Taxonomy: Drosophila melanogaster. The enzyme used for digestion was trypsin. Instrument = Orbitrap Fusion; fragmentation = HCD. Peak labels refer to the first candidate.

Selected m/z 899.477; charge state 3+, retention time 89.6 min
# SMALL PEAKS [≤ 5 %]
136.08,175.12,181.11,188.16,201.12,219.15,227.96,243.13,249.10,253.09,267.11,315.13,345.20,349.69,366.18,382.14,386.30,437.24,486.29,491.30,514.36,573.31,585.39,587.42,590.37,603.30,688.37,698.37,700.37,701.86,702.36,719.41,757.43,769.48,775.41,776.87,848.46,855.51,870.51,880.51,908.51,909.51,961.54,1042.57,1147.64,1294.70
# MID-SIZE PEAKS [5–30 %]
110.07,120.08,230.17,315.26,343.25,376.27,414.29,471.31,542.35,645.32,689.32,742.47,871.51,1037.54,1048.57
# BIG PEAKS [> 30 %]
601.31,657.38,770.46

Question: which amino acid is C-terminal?
K = lysine.

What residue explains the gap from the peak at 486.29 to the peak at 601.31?
Measured gap 115.02 versus residue mass 115.03: a match to aspartate (D).

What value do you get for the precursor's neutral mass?
2695.409 Da, from (m/z − 1.00728) × 3.

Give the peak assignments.
immonium H = 110.07; immonium F = 120.08; cleaved tag = 230.17; int. HDL = 366.18; y1 = 376.27; int. EHD = 382.14; int. PPIE = 437.24; b2 = 486.29; y2 = 491.30; y3 = 590.37; b3 = 601.31; b9++ = 645.32; int. PPIEHD = 689.32; b4 = 698.37; b10++ = 701.86; b10++ 13C = 702.36; y4 = 719.41; y5 = 848.46; a6 = 880.51; b6 = 908.51; b6 13C = 909.51; y6 = 961.54; b7 = 1037.54; y7 = 1048.57; y8 = 1147.64; y9 = 1294.70

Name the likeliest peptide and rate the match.
1. (tmt)-QQDPPIEHDLFVSLEEVDK(tmt) (prob. 0.99)